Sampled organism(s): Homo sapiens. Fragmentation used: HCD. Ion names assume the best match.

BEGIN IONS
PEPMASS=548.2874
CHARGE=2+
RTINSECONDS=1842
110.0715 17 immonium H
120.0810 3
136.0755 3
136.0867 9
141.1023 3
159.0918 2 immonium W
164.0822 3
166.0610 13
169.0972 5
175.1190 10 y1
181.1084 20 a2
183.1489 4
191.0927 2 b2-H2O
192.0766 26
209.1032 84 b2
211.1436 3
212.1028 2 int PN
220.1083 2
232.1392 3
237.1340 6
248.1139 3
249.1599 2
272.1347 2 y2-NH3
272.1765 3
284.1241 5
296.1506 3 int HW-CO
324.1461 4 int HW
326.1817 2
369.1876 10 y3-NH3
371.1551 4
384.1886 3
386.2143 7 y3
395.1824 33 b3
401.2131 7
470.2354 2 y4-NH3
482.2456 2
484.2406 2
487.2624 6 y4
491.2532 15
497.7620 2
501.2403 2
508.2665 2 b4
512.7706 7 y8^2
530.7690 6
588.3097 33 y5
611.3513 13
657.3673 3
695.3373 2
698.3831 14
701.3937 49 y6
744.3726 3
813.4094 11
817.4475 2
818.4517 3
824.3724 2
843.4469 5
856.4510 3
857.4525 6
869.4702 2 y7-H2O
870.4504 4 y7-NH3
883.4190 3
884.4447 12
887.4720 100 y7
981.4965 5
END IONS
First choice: AHWITTPNR (prob. 0.99)
PTMs: none
Molecular formula: C49H74N16O13
Precursor mass error: -1.7 ppm
Observed mass: 1094.560 Da
Residues the ladder does not order: P7-N8